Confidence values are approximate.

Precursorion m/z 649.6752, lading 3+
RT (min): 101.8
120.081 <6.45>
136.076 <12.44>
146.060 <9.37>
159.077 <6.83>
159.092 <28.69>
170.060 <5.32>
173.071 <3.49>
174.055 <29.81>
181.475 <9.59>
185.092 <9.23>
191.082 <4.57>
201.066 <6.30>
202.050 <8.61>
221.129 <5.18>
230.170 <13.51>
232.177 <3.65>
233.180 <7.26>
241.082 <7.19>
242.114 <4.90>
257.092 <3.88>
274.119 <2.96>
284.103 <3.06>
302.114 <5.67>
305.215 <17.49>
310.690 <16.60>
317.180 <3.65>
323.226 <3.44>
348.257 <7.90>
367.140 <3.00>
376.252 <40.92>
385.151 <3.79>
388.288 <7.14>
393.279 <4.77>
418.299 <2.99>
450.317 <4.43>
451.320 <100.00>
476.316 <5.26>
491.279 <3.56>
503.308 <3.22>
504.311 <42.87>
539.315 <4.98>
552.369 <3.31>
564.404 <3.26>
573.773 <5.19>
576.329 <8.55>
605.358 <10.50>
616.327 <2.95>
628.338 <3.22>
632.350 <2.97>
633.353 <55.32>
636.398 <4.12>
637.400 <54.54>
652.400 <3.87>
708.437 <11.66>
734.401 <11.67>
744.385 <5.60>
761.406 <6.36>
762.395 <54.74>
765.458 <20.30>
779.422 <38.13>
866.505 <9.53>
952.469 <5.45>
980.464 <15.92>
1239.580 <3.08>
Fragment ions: y1 = 451.32; y2 = 637.40; y3 = 708.44; y4 = 765.46; y5 = 866.51; b1 = 376.25; b2 = 504.31; b3 = 633.35; b4 = 762.40; b5 = 980.46; b8 = 1239.58; y2-NH3²⁺ = 310.69; b3-NH3 = 616.33; b4-H2O = 744.39; a1 = 348.26; a2 = 476.32; a3 = 605.36; a4 = 734.40; a5 = 952.47; internal-TG = 159.08; W immonium = 159.09; tag ion = 305.22
Peptide matches:
  [+304.2071]-AQEEW[+31.9898]TTGAWK[+304.2071] - high
Formula: C75[13C]14H133N17[15N]4O27
Error: +0.4 ppm
Explained intensity: 65%
Bonds covered: 10 of 10
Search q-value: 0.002

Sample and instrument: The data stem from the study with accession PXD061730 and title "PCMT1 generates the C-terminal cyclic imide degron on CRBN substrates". The study's record names Homo sapiens and Mus musculus. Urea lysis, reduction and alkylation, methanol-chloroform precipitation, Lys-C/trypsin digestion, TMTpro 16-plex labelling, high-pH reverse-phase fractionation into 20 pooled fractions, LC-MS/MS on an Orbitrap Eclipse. Sample conditions: run type: fraction series; material: hippocampus; tmt channels: wild type and Crbn knockout mice (4 each); fraction: 7. Enzyme used for proteolysis: trypsin. How were the spectra acquired? On Orbitrap Eclipse, using HCD.